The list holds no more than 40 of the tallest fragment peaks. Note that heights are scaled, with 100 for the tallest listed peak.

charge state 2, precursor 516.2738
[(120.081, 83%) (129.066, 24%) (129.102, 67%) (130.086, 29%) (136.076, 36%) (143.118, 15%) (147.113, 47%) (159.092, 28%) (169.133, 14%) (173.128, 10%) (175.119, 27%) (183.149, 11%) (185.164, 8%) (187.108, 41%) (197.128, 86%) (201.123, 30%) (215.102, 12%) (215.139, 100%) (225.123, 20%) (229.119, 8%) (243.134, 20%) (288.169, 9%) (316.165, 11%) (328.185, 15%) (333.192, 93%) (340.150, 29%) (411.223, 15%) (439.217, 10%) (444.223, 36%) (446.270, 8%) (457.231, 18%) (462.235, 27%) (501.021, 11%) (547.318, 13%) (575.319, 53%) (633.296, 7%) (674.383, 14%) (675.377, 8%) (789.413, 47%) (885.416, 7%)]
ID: EIDVIEWK - 99%
Precursor error: -0.5 ppm
Share of listed intensity explained: 66%
Stretches of unproven order: E1-I2
What each peak is: 129.102: y1-18, 130.086: y1-17, 147.113: y1, 159.092: imm(W), 187.108: internal-DV-28, 201.123: internal-ID-28, 215.102: internal-DV, 215.139: a2, 225.123: b2-18, 229.119: internal-ID, 243.134: b2, 316.165: y2-17, 328.185: internal-IDV, 333.192: y2, 340.150: b3-18, 439.217: b4-18, 444.223: y3-18, 457.231: b4, 462.235: y3, 575.319: y4, 674.383: y5, 789.413: y6

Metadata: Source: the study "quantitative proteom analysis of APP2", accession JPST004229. The analysed material came from Arabidopsis thaliana. enzyme=trypsin. The measurements used Orbitrap Exploris 480 as the mass spectrometer and HCD for fragmentation.